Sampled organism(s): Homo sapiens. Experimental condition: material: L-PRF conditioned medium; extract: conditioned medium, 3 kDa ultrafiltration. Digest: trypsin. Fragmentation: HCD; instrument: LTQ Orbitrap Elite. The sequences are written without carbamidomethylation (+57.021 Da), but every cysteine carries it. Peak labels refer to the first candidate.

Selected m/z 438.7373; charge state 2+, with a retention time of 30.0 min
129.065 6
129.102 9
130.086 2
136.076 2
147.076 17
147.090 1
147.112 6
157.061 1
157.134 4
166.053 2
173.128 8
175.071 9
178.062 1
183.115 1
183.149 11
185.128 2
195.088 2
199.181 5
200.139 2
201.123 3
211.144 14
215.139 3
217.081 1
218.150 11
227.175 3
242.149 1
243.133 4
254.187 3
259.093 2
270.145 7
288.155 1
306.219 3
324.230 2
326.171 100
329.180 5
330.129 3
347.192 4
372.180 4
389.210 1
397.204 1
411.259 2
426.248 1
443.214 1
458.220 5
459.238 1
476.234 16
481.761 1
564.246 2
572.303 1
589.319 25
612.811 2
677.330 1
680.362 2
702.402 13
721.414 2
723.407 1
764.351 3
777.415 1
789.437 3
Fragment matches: y1 +K (147.112), y2 +A (218.150), y3 +E (347.192), y4 +E (476.234), y5 +I (589.319), y6 +L (702.402), y7 +S (789.437), b2 +SS (175.071), b3 +L (288.155), y1-H2O (129.102), y1-NH3 (130.086), y2-H2O (200.139), y2-NH3 (201.123), y3-H2O (329.180), y4-H2O (458.220), b2-H2O (157.061), b3-H2O (270.145), a2 (147.076), int EEA (330.129), int IEEA (443.214)
Potential peptides:
- SSLIEEAK (firm)
Precursor mass error: +0.0 ppm; Explained intensity: 41%; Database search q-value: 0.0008; Source protein: Talin-1 (TLN1, Q9Y490); Measured neutral mass: 875.460 Da